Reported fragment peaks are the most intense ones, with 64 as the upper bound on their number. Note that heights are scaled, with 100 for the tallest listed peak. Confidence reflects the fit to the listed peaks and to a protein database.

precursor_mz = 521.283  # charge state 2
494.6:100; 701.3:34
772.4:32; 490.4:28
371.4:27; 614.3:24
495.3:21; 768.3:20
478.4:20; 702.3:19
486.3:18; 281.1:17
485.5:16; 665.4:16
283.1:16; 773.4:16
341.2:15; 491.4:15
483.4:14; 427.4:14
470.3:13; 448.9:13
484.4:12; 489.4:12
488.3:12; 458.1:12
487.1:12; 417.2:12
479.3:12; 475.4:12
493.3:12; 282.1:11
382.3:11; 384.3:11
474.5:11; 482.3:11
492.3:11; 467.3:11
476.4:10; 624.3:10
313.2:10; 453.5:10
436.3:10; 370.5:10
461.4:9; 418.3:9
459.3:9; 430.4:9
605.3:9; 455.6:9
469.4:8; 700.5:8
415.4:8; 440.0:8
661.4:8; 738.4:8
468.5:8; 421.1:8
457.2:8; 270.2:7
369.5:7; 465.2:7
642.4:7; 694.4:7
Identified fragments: 384.3: y3, 614.3: y5, 701.3: y6, 772.4: y7, 270.2: b3, 341.2: b4, 313.2: y2 or a4, 702.3: y6 M+1, 773.4: y7 M+1
Possible sequences:
  LGVASTEAQR[Label:13C(6)15N(4)], probability 99%
Chemical formula: C36[13C]6H74N10[15N]4O16
Protein match: SPRY domain-containing protein 4 (SPRYD4, Q8WW59)
Location: 19-28
Order taken from the database: L1-V3, T6-E7, A8-R10

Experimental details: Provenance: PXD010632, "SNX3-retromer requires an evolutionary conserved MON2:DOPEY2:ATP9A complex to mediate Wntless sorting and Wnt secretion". Organism(s): Homo sapiens. Sample conditions: strain: RPE-1; material: cell lysate; extract: GFP nanotrap immunoprecipitation; silac channels: GFP (light), GFP-SNX3 (medium), GFP-SNX12 (heavy). Peptides were produced with trypsin as the protease. Acquisition: CID on LTQ Orbitrap Velos. The fragment scans are low resolution (about ±0.5 m/z).